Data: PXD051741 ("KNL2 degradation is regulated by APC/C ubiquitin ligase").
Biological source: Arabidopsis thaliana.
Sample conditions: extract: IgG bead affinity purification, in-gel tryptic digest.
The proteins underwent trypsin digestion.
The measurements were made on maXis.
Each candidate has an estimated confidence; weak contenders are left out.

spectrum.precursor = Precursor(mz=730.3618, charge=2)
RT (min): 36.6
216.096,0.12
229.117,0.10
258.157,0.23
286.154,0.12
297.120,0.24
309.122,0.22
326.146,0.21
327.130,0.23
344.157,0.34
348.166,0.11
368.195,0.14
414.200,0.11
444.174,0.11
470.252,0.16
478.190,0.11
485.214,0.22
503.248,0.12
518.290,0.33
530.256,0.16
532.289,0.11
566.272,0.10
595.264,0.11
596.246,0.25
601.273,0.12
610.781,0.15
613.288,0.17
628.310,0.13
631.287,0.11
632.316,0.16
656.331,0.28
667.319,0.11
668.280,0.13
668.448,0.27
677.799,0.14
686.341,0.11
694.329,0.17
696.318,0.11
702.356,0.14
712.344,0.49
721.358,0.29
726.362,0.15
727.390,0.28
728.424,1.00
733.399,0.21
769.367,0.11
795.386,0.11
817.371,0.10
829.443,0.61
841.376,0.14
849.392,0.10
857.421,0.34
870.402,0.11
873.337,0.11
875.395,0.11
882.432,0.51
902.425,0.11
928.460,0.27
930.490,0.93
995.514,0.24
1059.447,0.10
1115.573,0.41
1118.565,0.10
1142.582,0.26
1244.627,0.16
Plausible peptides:
  QSQWTVPDTELR	0.90
PTMs: none
Elemental formula: C63H98N18O22
Backbone bonds with an ion: 5 of 11
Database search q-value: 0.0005
Observed mass: 1458.709 Da
Assignments:
ion	m/z
b2	216.096
b3-H2O	326.146
b3-NH3	327.130
b3	344.157
y4	518.290
b5	631.287
b6-H2O	712.344
prec-H2O^2+	721.358
y7	829.443
y8	930.490
y10	1244.627